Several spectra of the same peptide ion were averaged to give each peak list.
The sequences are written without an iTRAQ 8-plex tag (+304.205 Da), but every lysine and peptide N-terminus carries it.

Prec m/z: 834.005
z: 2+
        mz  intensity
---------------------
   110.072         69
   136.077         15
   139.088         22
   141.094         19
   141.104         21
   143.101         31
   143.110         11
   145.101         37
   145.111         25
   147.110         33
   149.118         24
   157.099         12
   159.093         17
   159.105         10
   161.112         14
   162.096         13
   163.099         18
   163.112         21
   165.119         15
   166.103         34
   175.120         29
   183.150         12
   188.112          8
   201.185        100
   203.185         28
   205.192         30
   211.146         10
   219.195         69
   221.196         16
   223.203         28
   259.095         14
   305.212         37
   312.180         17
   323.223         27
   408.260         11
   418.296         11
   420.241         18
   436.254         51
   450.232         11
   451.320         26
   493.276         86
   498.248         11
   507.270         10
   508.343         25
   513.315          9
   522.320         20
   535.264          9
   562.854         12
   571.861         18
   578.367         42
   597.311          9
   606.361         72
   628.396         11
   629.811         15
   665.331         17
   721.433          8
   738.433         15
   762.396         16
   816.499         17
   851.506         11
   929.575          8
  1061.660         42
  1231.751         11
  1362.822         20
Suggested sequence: MGLPILTEGK [near certain, 99%]
PTMs: only the fixed ones | Elemental formula: C61[13C]14H131N17[15N]2O20S | Explained intensity: 31% | Bond coverage: 7 of 9
Ions assigned:
mz,ion
493.276,b2
606.361,b3
436.254,b1
1061.660,y7
578.367,a3
305.212,cleaved tag
451.320,y1
508.343,y2
522.320,y7-H2O++
816.499,b5
738.433,y4
851.506,y5
408.260,a1
1231.751,y9
929.575,b6

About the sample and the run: The analysed material came from Escherichia coli. MS/MS fragmentation: HCD.